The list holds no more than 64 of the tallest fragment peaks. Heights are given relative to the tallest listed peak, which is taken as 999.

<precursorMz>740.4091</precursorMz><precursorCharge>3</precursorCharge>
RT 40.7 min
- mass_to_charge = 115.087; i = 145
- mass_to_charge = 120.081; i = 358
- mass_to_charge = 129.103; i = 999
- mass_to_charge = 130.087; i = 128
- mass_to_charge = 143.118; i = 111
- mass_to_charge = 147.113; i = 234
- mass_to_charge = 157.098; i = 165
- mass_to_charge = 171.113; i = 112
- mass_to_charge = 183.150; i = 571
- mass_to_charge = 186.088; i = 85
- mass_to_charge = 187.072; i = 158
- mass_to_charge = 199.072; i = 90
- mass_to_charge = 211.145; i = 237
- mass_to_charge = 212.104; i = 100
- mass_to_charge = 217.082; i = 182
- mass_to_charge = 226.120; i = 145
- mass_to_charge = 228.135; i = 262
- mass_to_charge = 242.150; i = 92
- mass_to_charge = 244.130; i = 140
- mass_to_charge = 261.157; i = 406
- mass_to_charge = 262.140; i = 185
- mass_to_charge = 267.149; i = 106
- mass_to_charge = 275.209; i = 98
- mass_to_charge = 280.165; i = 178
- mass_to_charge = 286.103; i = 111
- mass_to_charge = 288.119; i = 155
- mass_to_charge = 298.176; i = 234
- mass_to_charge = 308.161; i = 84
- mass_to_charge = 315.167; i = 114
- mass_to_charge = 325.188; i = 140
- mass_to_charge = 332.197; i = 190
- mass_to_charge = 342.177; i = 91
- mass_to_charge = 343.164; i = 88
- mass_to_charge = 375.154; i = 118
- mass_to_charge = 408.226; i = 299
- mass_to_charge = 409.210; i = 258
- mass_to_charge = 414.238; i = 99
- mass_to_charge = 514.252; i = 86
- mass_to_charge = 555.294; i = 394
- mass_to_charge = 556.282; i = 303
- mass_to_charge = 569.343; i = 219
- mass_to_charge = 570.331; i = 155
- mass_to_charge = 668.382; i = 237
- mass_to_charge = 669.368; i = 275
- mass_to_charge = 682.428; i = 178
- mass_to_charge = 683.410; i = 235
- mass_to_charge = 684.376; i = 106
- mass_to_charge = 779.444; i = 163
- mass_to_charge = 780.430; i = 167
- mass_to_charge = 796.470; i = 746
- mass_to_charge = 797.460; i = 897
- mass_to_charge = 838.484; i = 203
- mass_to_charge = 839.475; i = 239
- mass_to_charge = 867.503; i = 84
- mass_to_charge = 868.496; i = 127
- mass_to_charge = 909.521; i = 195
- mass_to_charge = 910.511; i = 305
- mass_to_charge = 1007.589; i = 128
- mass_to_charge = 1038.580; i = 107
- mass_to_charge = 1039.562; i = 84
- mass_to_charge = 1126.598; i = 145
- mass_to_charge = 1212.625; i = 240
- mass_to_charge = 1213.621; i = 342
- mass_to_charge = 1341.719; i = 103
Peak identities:
  147.11 y(1)
  261.16 y(2)
  408.23 y(3)
  555.29 y(4)
  668.38 y(5)
  838.48 y(7)
  909.52 y(8)
  1038.58 y(9)
  1212.63 y(11)
  414.24 b(4)
  570.33 b(6)
  683.41 b(7)
  797.46 b(8)
  1007.59 b(10)
  129.10 y(1)-H2O
  130.09 y(1)-NH3
  244.13 y(2)-NH3
  211.15 b(2)-NH3
  779.44 b(8)-H2O
  780.43 b(8)-NH3
  242.15 int(AVA)
  280.17 int(PLS-H2O)
  288.12 int(SEA)
  298.18 int(PLS)
  325.19 int(INP)
  332.20 int(ALF)
  343.16 int(VGQ[+0.9840]G)
  375.15 int(SSEA)
  514.25 int(PLSSE)
  120.08 imm F
  1213.62 y(11) isotope
Match: KVGQ[+0.9840]GVINPLSSEAVALFFNK, probability 0.65; or KVGQGVIN[+0.9840]PLSSEAVALFFNK, probability 0.30
From protein: Scleritin (I1VRM5)
Position in protein: 36-56
Observed mass: 2218.205 Da

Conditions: The sample was prepared from Corallium rubrum. The sample: material: axial skeleton; extract: insoluble organic matrix (acetic acid insoluble); setting: aquarium-cultured colonies, 18 °C seawater. enzyme=trypsin. The experiment used Q Exactive HF as its mass spectrometer.